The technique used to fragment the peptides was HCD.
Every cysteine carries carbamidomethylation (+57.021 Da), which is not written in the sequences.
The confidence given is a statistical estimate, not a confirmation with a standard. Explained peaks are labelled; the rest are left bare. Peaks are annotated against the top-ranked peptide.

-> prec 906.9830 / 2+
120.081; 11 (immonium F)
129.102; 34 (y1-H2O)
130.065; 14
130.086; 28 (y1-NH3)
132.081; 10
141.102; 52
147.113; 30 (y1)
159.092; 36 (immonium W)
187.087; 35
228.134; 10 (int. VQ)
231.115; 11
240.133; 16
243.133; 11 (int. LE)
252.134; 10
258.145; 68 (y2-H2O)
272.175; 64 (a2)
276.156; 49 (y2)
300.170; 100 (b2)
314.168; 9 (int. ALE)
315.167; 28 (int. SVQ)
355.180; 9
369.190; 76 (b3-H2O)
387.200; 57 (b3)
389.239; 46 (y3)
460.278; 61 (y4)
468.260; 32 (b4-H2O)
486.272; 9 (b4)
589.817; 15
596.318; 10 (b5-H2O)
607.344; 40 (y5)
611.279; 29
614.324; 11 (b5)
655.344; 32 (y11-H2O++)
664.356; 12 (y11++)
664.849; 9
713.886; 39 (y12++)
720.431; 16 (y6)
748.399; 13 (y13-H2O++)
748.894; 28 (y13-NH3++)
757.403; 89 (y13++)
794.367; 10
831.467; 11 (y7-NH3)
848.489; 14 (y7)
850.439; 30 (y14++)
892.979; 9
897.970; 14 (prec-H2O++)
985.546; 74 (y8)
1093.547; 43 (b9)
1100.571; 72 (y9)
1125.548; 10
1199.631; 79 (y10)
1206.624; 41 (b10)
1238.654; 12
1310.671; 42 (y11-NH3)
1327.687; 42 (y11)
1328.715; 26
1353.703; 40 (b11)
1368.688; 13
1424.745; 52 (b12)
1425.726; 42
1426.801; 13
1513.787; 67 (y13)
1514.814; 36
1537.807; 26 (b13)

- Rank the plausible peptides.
  LWSVQVDHQLFALEK
Posterior probability: 99%
Alternative assignments: none close

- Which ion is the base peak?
  m/z 300.170 is due to b2, that is, the first 2 residues (LW), charge 1+.